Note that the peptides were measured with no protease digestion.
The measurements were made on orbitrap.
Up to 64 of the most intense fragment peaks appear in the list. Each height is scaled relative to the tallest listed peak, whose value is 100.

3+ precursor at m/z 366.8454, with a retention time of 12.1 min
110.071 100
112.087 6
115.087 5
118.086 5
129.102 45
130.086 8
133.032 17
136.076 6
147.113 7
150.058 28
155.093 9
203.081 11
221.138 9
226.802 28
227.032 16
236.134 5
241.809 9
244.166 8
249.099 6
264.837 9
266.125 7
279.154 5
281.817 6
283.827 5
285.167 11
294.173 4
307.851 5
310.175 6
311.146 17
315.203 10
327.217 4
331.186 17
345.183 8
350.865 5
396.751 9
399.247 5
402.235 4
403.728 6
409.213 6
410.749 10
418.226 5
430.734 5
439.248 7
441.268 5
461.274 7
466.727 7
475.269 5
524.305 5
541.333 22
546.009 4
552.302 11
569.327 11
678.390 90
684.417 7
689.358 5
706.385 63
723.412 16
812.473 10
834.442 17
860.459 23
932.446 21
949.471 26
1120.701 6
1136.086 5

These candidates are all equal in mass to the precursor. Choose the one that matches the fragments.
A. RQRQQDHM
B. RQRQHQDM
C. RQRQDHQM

Answer: B

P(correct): 99%
Annotated peaks: 110.071: imm H; 112.087: imm R-NH3; 150.058: y1; 221.138: b3 2+; 285.167: b2; 345.183: b5-NH3 2+; 409.213: b6-NH3 2+; 441.268: b3; 466.727: b7-NH3 2+; 541.333: a4; 552.302: b4-NH3; 569.327: b4; 678.390: a5; 689.358: b5-NH3; 706.385: b5; 834.442: b6; 932.446: b7-NH3; 949.471: b7